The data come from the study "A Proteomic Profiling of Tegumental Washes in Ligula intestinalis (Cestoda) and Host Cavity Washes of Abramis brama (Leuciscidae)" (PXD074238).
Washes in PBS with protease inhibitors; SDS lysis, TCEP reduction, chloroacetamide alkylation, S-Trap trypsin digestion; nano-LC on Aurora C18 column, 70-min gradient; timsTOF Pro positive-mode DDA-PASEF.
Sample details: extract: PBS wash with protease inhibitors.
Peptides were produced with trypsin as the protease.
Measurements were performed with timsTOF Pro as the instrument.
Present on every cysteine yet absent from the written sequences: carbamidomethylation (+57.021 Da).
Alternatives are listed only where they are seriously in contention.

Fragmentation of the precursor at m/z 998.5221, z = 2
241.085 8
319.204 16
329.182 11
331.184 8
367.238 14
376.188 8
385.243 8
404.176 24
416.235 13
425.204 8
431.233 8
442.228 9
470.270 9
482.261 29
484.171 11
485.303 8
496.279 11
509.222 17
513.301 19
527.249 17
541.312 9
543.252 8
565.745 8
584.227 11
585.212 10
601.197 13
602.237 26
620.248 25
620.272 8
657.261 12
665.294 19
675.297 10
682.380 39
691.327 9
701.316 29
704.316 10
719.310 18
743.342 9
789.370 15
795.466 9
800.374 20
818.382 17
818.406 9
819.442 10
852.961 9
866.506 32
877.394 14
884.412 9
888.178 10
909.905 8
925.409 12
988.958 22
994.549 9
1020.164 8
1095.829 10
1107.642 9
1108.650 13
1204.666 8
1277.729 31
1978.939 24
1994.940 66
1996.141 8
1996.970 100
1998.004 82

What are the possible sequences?
SSTQDTVVALQALSLYATK
Match confidence: 99%
Runners-up: n/a

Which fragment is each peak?
int. ALSL 385.243, b4 404.176, y4 482.261, b6-H2O 602.237, b6 620.248, y6 682.380, a7 691.327, b7-H2O 701.316, b7 719.310, y7 795.466, b8-H2O 800.374, b8 818.382, y8 866.506, y9 994.549, y10 1107.642, y12 1277.729

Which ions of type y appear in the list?
y4, y6, y7, y8, y9, y10 and y12.